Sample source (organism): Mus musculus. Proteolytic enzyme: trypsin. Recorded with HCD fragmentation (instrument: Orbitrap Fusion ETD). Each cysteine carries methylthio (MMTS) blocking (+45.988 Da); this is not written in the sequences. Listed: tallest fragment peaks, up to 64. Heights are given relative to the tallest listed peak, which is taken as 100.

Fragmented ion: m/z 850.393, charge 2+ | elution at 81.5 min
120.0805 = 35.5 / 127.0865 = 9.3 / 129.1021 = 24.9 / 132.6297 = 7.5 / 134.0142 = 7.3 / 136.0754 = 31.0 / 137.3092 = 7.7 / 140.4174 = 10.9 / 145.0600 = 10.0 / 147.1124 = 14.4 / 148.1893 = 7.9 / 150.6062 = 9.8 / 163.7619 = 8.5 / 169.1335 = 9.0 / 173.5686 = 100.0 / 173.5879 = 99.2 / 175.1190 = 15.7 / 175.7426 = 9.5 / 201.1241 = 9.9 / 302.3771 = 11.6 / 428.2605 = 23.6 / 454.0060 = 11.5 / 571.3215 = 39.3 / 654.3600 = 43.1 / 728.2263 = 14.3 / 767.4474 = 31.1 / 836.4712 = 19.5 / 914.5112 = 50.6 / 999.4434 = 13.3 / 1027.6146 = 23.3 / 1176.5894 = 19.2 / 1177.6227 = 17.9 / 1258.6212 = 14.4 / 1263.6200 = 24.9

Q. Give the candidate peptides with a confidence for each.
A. SGEYSCIFLPEPVGR - secure

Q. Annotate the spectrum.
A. F immonium 120.08 | Y immonium 136.08 | b2 145.06 | y1 175.12 | y4 428.26 | y6 654.36 | y7 767.45 | y8 914.51 | y10 1176.59 | y11 1263.62

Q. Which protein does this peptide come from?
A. Basigin (Bsg, P18572), residues 198 to 212.